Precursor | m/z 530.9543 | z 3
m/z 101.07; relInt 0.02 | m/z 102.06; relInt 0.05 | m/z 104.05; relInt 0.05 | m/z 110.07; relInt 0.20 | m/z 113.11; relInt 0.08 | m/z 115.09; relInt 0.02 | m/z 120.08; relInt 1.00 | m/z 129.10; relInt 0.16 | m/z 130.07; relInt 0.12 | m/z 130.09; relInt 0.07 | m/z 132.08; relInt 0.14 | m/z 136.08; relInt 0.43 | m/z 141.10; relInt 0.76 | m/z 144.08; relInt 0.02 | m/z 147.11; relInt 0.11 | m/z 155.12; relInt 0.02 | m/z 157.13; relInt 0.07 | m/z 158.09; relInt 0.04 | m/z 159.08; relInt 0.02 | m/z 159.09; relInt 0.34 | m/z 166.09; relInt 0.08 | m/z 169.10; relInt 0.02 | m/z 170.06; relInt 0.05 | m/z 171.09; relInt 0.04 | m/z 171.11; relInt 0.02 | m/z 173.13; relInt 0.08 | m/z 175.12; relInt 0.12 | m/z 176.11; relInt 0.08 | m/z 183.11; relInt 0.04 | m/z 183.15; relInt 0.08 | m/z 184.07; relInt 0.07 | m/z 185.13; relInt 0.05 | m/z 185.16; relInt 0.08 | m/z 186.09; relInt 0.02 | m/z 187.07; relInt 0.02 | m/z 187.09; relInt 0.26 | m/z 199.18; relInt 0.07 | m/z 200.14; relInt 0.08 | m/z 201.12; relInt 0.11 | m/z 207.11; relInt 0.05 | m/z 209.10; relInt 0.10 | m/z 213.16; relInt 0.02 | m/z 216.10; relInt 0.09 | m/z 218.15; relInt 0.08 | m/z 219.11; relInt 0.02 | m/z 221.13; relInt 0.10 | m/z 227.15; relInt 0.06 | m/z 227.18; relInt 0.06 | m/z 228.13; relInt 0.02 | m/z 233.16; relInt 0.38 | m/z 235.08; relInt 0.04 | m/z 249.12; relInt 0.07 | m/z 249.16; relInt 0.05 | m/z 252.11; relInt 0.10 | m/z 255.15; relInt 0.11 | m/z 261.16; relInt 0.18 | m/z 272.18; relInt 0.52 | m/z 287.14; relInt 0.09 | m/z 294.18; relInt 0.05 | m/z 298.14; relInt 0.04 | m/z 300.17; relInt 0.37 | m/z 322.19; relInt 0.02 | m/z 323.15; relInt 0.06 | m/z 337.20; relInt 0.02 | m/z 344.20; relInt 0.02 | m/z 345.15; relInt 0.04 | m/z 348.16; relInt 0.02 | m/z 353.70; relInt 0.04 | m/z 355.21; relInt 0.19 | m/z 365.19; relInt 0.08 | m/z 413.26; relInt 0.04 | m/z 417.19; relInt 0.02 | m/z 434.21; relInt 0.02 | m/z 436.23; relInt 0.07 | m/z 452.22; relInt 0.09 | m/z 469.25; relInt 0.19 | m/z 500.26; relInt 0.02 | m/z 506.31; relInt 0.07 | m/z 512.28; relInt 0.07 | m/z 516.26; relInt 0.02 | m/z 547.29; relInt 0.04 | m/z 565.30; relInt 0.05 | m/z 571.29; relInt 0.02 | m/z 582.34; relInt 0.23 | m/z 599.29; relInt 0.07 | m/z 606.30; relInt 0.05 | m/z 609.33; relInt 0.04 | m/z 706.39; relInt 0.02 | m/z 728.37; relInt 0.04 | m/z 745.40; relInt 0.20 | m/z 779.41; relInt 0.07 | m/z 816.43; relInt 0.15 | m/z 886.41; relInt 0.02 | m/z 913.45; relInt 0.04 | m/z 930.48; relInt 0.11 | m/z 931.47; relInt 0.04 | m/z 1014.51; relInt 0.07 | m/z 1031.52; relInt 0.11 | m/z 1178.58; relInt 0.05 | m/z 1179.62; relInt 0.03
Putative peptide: LWLFTNAYINHAK [99%]
Calculated mass: 1589.8354 Da
Intensity explained: 62%
Bonds covered: 11 of 12
Protein match: Pyrimidine 5'-nucleotidase (NCU05264, Q7S8C1)
Protein positions: 123-135
Species: Neurospora crassa
Precursor neutral mass: 1589.841 Da
Labelled peaks:
y1 147.11
y2 218.15
y3 355.21
y4 469.25
y5 582.34
y6 745.40
y7 816.43
y8 930.48
y9 1031.52
y9++ 516.26
y10 1178.58
b2 300.17
b3 413.26
y1-H2O 129.10
y1-NH3 130.09
y2-NH3 201.12
y3-H2O 337.20
y4-NH3 452.22
y5-NH3 565.30
y6-NH3 728.37
y8-NH3 913.45
y9-NH3 1014.51
a2 272.18
internal NA-CO 158.09
internal NA 186.09
internal HA 209.10
internal TN 216.10
internal FT-CO 221.13
internal IN 228.13
internal LF-CO 233.16
internal FT 249.12
internal NH 252.11
internal LF 261.16
internal TNA 287.14
internal NHA 323.15
internal INH 365.19
internal FTNA 434.21
internal INHA 436.23
immonium H 110.07
immonium F 120.08
immonium Y 136.08
immonium W 159.09

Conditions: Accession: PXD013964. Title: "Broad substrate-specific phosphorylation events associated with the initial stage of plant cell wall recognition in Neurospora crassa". Sample: Neurospora crassa. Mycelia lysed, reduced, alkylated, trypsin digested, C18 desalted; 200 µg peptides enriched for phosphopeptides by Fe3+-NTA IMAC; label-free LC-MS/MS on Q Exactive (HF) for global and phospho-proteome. Recorded for this sample: strain: FGSC 2489; genotype: wild type; medium: Vogel's salts, pre-grown on 2% sucrose; treatment: glucomannodextrins; dose: 2 mM; time: 2 minute. Peptides were generated by digestion with trypsin.